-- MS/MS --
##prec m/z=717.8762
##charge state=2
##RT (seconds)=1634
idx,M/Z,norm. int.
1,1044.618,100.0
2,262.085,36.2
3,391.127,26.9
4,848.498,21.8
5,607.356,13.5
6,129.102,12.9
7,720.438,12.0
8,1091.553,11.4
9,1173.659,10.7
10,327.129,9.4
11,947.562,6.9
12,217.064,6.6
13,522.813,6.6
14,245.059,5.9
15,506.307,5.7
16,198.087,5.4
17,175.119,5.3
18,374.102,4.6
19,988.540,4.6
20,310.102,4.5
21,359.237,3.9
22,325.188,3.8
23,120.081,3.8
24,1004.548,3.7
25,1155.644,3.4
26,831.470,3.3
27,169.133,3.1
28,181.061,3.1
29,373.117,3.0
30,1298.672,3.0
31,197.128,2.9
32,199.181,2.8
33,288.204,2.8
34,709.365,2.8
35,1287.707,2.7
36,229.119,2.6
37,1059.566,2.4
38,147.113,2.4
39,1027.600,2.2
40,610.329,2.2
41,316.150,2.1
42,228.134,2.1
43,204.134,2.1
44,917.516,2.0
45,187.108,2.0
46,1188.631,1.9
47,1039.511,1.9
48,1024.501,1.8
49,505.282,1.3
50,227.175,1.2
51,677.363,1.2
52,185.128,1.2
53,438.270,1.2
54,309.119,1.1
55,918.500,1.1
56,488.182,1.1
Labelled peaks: 1044.618 y9+ | 262.085 b2+ | 391.127 b3+ | 848.498 y7+ | 607.356 y5+ | 720.438 y6+ | 1173.659 y10+ | 327.129 b3-CH4SO+ | 947.562 y8+ | 522.813 y9++ | 245.059 b2-NH3+ | 506.307 y4+ | 198.087 b2-CH4SO+ | 175.119 y1+ | 374.102 b3-NH3+ | 359.237 y3+ | 325.188 PVQ internal | 120.081 immonium F | 1155.644 y10-H2O+ | 831.470 y7-NH3+ | 169.133 PV-CO internal | 373.117 b3-H2O+ | 197.128 PV internal | 288.204 y2+ | 709.365 parent-NH3++ | 1287.707 y11+ | 1027.600 y9-NH3+ | 228.134 VQ internal | 185.128 AL internal | 438.270 PVQL internal | 488.182 b4+
Plausible peptides:
1. M(ox)NEPVQLTFALR, probability 0.99
Monoisotopic mass: 1433.7337 Da; Precursor mass error: +2.9 ppm; Share of listed intensity explained: 79%; Taxon: Homo sapiens; Precursor neutral mass: 1433.738 Da

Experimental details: The sample analysed here came from Homo sapiens. The sample: run type: fraction series; strain: HEK293; material: cells; fraction: 14. Fragmentation by HCD.